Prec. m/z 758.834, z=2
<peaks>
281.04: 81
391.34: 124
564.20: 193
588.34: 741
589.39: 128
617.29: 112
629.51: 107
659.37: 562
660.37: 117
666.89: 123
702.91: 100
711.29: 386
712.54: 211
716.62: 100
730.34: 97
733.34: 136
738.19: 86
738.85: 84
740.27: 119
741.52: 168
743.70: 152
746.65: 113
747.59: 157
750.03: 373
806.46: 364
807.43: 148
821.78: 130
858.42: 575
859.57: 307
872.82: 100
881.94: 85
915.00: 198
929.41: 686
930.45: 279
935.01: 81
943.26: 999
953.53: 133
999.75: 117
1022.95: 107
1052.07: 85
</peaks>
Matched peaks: 588.34 (y5), 659.37 (y6 +A), 806.46 (y7 +F), 953.53 (y8 +F), 564.20 (b4), 711.29 (b5 +F), 858.42 (b6 +F), 929.41 (b7 +A), 750.03 (prec-H2O++), 589.39 (y5 iso1), 660.37 (y6 iso1), 807.43 (y7 iso1), 859.57 (b6 iso1), 930.45 (b7 iso1)
Proposed peptide: C[Pyro-carbamidomethyl]YEQFFAPIC[Carbamidomethyl]AK
How sure: very low

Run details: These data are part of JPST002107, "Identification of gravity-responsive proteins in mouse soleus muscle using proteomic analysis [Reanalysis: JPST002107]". Sampled organism(s): Mus musculus. Digest: trypsin. The mass spectrometer was LTQ Orbitrap Elite. Expect fragment mass errors of up to 0.5 m/z.